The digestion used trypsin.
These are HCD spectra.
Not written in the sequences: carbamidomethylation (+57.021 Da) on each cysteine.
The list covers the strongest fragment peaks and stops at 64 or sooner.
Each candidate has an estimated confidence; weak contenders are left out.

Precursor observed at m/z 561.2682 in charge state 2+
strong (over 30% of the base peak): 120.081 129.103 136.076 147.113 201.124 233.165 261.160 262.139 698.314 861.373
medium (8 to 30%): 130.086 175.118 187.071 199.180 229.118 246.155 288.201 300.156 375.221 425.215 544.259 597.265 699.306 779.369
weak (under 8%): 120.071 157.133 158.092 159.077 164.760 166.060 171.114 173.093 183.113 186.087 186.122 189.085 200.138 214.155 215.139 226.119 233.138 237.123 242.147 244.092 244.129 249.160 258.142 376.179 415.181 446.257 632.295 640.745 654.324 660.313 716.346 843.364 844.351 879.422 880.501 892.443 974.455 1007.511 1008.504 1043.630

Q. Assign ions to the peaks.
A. 120.081 immonium F, 136.076 immonium Y, 158.092 y1-NH3, 159.077 TG internal, 175.118 y1, 233.165 a2, 261.160 b2, 425.215 y3, 597.265 y5, 698.314 y6, 843.364 y7-H2O, 844.351 y7-NH3, 861.373 y7, 974.455 y8

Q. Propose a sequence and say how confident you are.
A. FLYTGDYSR 0.99

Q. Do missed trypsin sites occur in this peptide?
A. None present.